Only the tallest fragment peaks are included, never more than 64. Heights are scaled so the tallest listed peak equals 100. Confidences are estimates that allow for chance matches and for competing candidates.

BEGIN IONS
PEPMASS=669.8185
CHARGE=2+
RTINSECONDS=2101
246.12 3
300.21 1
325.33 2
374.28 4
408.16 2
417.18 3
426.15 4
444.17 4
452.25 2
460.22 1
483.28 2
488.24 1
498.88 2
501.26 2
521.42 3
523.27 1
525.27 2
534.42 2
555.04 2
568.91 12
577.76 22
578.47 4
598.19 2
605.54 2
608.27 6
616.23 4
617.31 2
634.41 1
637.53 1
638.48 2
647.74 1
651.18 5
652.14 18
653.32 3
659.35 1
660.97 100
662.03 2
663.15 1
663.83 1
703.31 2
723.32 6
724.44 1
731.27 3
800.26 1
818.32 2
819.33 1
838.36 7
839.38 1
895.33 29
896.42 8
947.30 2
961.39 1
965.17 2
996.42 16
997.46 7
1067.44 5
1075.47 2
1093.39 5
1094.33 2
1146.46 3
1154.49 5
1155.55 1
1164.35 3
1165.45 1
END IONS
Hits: {"ALSATGDDSFQAR": "secure, 99%"}
Error: +1.0 ppm
Matched intensity: 78%
Backbone bonds with an ion: 11 of 12
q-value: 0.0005
Precursor neutral mass: 1337.622 Da
Stretches of unproven order: A1-L2
Identified fragments: y2 at 246.12, y3 at 374.28, y4 at 521.42, y5 at 608.27, y6 at 723.32, y7 at 838.36, y8 at 895.33, y9 at 996.42, y9^2 at 498.88, y10 at 1067.44, y10^2 at 534.42, y11 at 1154.49, y11^2 at 577.76, b5 at 444.17, b7 at 616.23, b8 at 731.27, b11 at 1093.39, b12 at 1164.35, y11-18^2 at 568.91, b5-18 at 426.15, b10-18 at 947.30, b12-18 at 1146.46, p-18^2 at 660.97, b7 iso1 at 617.31, y6 iso1 at 724.44, y7 iso1 at 839.38, y8 iso1 at 896.42, y9 iso1 at 997.46, b11 iso1 at 1094.33, y11 iso1 at 1155.55, b12 iso1 at 1165.45

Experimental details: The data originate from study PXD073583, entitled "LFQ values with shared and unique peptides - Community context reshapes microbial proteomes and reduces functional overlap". Synthetic consortia of gut-derived bacteria were grown as single cultures, pairwise cultures and four-member communities in YCFA medium with wheat straw fiber or fructose as the carbon source. Proteomes of cell pellets and supernatants were profiled to test how community partners, versus carbon source, shape each species' protein abundance and functional overlap. Sample details: medium: YCFA medium. Proteolysis was carried out with trypsin. Fragmentation by CID. Fragment masses are of low resolution, good to about 0.5 m/z.